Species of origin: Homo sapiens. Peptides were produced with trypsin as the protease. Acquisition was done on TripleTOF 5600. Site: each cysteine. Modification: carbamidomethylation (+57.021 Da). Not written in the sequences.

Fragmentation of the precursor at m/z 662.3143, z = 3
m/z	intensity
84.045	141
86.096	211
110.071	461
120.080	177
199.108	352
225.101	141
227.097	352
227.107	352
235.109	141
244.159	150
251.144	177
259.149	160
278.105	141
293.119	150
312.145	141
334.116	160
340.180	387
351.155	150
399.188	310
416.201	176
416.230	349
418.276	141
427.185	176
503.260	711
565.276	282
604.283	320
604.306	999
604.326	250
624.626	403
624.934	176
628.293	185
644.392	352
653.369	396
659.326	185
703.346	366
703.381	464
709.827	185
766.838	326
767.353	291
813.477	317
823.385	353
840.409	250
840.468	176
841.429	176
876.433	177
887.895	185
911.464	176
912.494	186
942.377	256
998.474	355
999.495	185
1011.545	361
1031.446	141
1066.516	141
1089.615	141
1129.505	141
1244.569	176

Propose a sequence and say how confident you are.
1. IPEINSSDMSAHVTSPSGR | almost certain, 99%

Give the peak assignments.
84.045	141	imm. E-H2O
86.096	211	imm. L/I
110.071	461	imm. H
120.080	177	?
199.108	352	?
225.101	141	?
227.097	352	?
227.107	352	?
235.109	141	?
244.159	150	?
251.144	177	?
259.149	160	?
278.105	141	?
293.119	150	?
312.145	141	?
334.116	160	?
340.180	387	b3
351.155	150	?
399.188	310	?
416.201	176	?
416.230	349	y4
418.276	141	?
427.185	176	?
503.260	711	y5
565.276	282	y11++
604.283	320	?
604.306	999	y6
604.326	250	?
624.626	403	y18+++
624.934	176	?
628.293	185	int PEINSS
644.392	352	?
653.369	396	?
659.326	185	?
703.346	366	?
703.381	464	y7
709.827	185	y14++
766.838	326	y15++
767.353	291	?
813.477	317	?
823.385	353	y16++
840.409	250	?
840.468	176	?
841.429	176	?
876.433	177	?
887.895	185	y17++
911.464	176	y9
912.494	186	?
942.377	256	?
998.474	355	?
999.495	185	?
1011.545	361	?
1031.446	141	?
1066.516	141	?
1089.615	141	?
1129.505	141	?
1244.569	176	y12